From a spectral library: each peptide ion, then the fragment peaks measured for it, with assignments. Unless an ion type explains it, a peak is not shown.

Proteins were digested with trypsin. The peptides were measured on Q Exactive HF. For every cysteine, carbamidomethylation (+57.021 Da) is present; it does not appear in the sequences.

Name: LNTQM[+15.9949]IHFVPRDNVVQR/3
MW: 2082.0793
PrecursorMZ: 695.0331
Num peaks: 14
158.092 7 y1-NH3
175.119 63 y1
186.124 11 int. NV-CO
200.140 11 a2
211.107 9 b2-NH3
214.118 12 int. NV
228.133 70 b2
329.181 13 b3
492.273 57 y8^2+
541.807 13 y9^2+
598.331 12 y5-NH3
683.868 100 y11^2+
740.421 63 y12^2+
928.490 16 y15^2+
Probability correct: 0.99

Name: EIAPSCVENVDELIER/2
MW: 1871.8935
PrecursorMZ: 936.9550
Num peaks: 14
175.118 67 y1
215.139 73 a2
243.133 28 b2
327.112 17 int. PSC-H2O
345.122 23 int. PSC
417.242 16 y3
530.334 18 y4
659.376 28 y5
774.402 55 y6
780.368 58 y13^2+
987.509 61 y8
1116.544 100 y9
1462.675 24 y12
1559.733 64 y13
Probability correct: 0.99

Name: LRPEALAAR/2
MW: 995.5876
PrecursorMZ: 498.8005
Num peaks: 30
158.092 9 y1-NH3
175.118 35 y1
199.107 3 int. PE-CO
227.102 8 int. PE
229.130 10 y2-NH3
246.155 2 y2
253.165 78 b2-NH3
270.191 30 b2
298.139 11 int. PEA
300.165 5 y3-NH3
317.193 3 y3
364.207 20 y7^2+
411.223 3 int. PEAL
430.274 3 y4
433.745 7 y8-NH3^2+
442.259 6 y8^2+
482.258 2 int. PEALA
490.290 5 p-NH3^2+
496.287 6 b4
501.313 22 y5
567.324 8 b5
630.355 10 y6
652.416 2 a6
680.410 11 b6
709.394 3 y7-H2O
710.384 3 y7-NH3
723.448 7 a7
727.407 100 y7
751.443 19 b7
822.478 13 b8
Probability correct: 0.99